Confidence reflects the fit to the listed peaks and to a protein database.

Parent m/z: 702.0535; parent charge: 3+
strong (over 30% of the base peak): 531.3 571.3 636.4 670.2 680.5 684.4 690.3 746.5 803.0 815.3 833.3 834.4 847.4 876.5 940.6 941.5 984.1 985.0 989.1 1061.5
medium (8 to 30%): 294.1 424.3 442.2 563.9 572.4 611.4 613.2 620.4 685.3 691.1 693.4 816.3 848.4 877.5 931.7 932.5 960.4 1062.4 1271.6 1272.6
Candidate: HSQFIGYPITLYLEK[Label:2H(4)]ER[Label:13C(6)]
Match confidence: weak
Other candidates: HSQFLGYPITLYLEK[Label:2H(4)]ER[Label:13C(6)] (weak)
Assigned peaks for the first candidate:
- y3, 442.2
- y4, 571.3
- y5, 684.4
- y6, 847.4
- y7, 960.4
- y8, 1061.5
- y8^2, 531.3
- y10, 1271.6
- y10^2, 636.4
- y12^2, 746.5
- y13^2, 803.0
- y14^2, 876.5
- y15^2, 940.6
- y16^2, 984.1
- b5, 613.2
- b6, 670.2
- b7, 833.3
- b7-H2O, 815.3
- b10-H2O^2, 563.9
- b11-H2O^2, 620.4
- y5 iso1, 685.3
- b7 iso1, 834.4
- y6 iso1, 848.4
- y8 iso1, 1062.4
- y10 iso1, 1272.6

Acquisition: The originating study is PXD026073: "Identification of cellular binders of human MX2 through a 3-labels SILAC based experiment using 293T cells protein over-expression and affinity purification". The specimen is from Homo sapiens. Experimental condition: strain: 293T; material: cell lysate; extract: streptavidin affinity purification. The digesting enzyme was trypsin. Instrument used: LTQ Orbitrap Velos. Fragment tolerance: 0.5 m/z.